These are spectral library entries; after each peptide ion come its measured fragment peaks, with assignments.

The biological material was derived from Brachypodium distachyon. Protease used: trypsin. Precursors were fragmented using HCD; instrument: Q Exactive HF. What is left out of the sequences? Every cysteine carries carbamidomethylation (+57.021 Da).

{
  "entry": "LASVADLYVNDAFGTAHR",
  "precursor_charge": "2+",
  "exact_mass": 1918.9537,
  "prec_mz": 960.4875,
  "x": [110.0719, 120.0812, 129.1024, 136.0761, 147.1130, 157.1337, 159.1129, 171.1130, 175.1188, 185.1286, 187.1082, 199.1080, 214.8609, 227.1029, 240.1345, 254.1496, 258.1454, 272.1602, 277.1552, 286.1394, 300.1587, 302.6538, 312.1767, 325.2252, 329.1837, 343.2356, 353.2192, 355.1617, 371.2298, 373.1688, 383.2162, 426.1984, 439.2050, 467.1960, 468.2514, 484.2668, 486.2579, 539.2828, 541.2841, 557.2928, 581.3275, 588.3278, 631.3060, 652.3651, 670.3721, 688.3533, 734.3568, 759.3904, 874.4182, 875.4059, 877.4360, 941.4343, 971.4314, 988.4600, 990.4835, 1087.5298, 1226.6344, 1233.5625, 1250.5933, 1363.6759, 1365.6648, 1478.7042, 1549.7384, 1551.7325],
  "rel_int": [26, 8, 27, 8, 10, 17, 18, 16, 44, 42, 22, 8, 45, 9, 15, 49, 19, 40, 7, 12, 8, 19, 18, 14, 15, 9, 32, 10, 9, 15, 14, 9, 15, 18, 19, 11, 12, 18, 32, 26, 11, 9, 13, 10, 7, 25, 7, 60, 21, 11, 10, 9, 7, 71, 11, 81, 8, 9, 100, 34, 8, 39, 34, 14],
  "label": ["immonium H", "immonium F", "", "immonium Y", "", "a2", "internal SV-CO", "internal VA", "y1", "b2", "internal SV", "", "", "", "internal ASV-H2O", "b3-H2O", "internal ASV", "b3", "internal LY", "internal VAD", "", "", "y2", "", "internal ASVA", "a4", "b4-H2O", "", "b4", "internal SVAD", "y3", "", "", "", "", "y4", "", "b6-H2O", "y5", "b6", "", "", "", "b7-H2O", "b7", "y6", "", "y7", "y8", "", "", "", "y9-NH3", "y9", "", "y10", "", "y11-NH3", "y11", "y12", "", "y13", "y14", ""]
}
Confidence: firm

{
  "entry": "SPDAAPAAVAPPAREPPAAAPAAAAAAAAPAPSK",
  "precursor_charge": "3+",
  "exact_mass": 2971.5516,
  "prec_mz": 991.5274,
  "x": [129.1024, 141.1022, 169.0969, 175.1194, 185.0919, 213.0872, 230.1137, 240.1338, 282.1096, 284.1242, 300.1198, 302.6581, 311.1707, 311.2086, 331.1975, 339.2024, 343.1611, 353.1434, 355.1599, 369.1773, 371.1557, 397.1723, 410.2397, 414.1978, 424.1821, 442.1926, 453.2475, 468.2077, 481.2768, 499.2870, 570.3251, 595.3151, 641.3602, 666.3554, 681.3171, 712.3992, 780.3862, 783.4322, 786.4274, 851.4298, 854.4681, 925.4997, 927.4984, 958.5029, 982.9852, 1061.5753, 1063.0625, 1080.5699, 1097.0902, 1146.6302, 1147.6158, 1164.6375, 1182.1340, 1182.6482, 1183.1350, 1218.1569, 1266.1776, 1301.7025, 1367.7433, 1368.7267, 1525.7471, 1623.8289, 2033.0459, 2034.0765],
  "rel_int": [11, 8, 14, 11, 15, 19, 9, 27, 17, 24, 42, 20, 15, 9, 52, 19, 13, 17, 17, 13, 67, 12, 33, 42, 52, 100, 8, 8, 10, 85, 25, 9, 14, 7, 16, 15, 13, 11, 8, 17, 12, 9, 12, 12, 8, 48, 8, 9, 28, 16, 12, 32, 10, 16, 11, 12, 85, 9, 16, 12, 14, 13, 11, 15],
  "label": ["y1-H2O", "internal AP-CO", "internal AP", "", "b2", "internal PD", "", "internal AAP", "b3-H2O", "internal PDA", "b3", "", "internal AAPA", "", "y3", "internal PAAV", "a4", "b4-H2O", "internal PDAA", "", "b4", "", "internal PAAVA", "a5", "b5-H2O", "b5", "internal PAAAAA", "", "y5-H2O", "y5", "y6", "", "y7", "", "b8", "y8", "b9", "y9", "y19++", "b10", "y10", "y11", "", "", "", "y24++", "", "", "y25++", "y26++", "y14-NH3", "y14", "y27++", "", "", "", "y29++", "y30++", "", "", "", "", "", ""]
}
Confidence: firm

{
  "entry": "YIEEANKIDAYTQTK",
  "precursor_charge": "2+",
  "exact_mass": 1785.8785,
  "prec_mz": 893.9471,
  "x": [129.1023, 130.0865, 136.0758, 147.1131, 173.0923, 175.1198, 195.0887, 201.0881, 213.0877, 214.8116, 214.8376, 216.0982, 226.1192, 230.1149, 230.1505, 243.1345, 248.1606, 249.1599, 259.0925, 277.1544, 288.1193, 302.6447, 312.1215, 330.1306, 331.1649, 358.1549, 358.2107, 359.1939, 376.2225, 386.2401, 406.1985, 477.2664, 535.2426, 591.3062, 606.2778, 640.3306, 682.8454, 691.3528, 711.3648, 720.3189, 755.8728, 826.3926, 828.4138, 831.4067, 876.4109, 877.4282, 884.9404, 885.4489, 886.4283, 905.4413, 939.4756, 961.5011, 1067.5775, 1076.5275, 1116.5790, 1147.5635, 1181.6207, 1183.6381, 1252.6587, 1253.6450, 1269.5272, 1381.6949, 1510.7510, 1511.7278],
  "rel_int": [34, 12, 61, 17, 4, 12, 9, 4, 4, 6, 24, 12, 5, 9, 8, 5, 31, 100, 14, 43, 4, 11, 5, 10, 4, 5, 9, 12, 8, 5, 18, 26, 9, 4, 6, 14, 4, 7, 23, 5, 10, 30, 4, 15, 7, 6, 5, 9, 5, 4, 27, 7, 11, 8, 4, 5, 16, 5, 12, 10, 4, 8, 14, 12],
  "label": ["y1-H2O", "y1-NH3", "immonium Y", "y1", "internal EA-CO", "", "", "internal EA", "", "", "", "", "", "internal TQ", "y2-H2O", "internal IE", "y2", "a2", "internal EE", "b2", "", "", "internal EEA-H2O", "internal EEA", "", "", "y3-H2O", "y3-NH3", "y3", "", "b3", "y4", "b4", "y10++", "b5", "y5", "y12-NH3++", "y12++", "y6", "b6", "y13++", "y7", "", "", "", "", "prec-H2O++", "prec-H2O++ M+1", "", "", "y8", "b8", "y9", "b9", "", "b10", "y10", "", "y11", "", "", "y12", "y13", ""]
}
Confidence: firm